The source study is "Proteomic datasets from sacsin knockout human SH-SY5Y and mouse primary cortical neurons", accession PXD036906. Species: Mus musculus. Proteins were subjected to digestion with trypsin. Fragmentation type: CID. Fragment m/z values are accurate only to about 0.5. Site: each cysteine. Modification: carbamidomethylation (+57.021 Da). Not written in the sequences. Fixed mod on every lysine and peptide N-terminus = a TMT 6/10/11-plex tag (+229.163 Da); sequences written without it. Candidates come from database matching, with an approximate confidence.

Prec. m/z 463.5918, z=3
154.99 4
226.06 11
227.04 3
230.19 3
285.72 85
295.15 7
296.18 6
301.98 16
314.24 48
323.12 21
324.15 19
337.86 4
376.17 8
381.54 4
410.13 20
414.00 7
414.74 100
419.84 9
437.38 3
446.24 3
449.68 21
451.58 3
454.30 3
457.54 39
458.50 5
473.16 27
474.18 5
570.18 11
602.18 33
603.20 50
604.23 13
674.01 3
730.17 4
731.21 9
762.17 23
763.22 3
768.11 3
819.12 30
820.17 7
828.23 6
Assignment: VCSGEGPPK [confident, 98%]
Mods: only the fixed ones; Formula: C54[13C]8H103N13[15N]2O18S; Calculated monoisotopic mass: 1387.7535 Da; Error: +0.0 ppm; Backbone bonds with an ion: 4 of 8; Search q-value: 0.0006; Residues whose order the peaks leave open: V1-E5
Fragment matches: 285.72 y3++; 314.24 y4++; 457.54 precursor-H2O+++; 819.12 b6; 473.16 y2; 762.17 b5; 449.68 b7-H2O++; 410.13 b6++; 570.18 y3; 376.17 y1; 820.17 b6 isotope; 474.18 y2 isotope; 381.54 b5++; 763.22 b5 isotope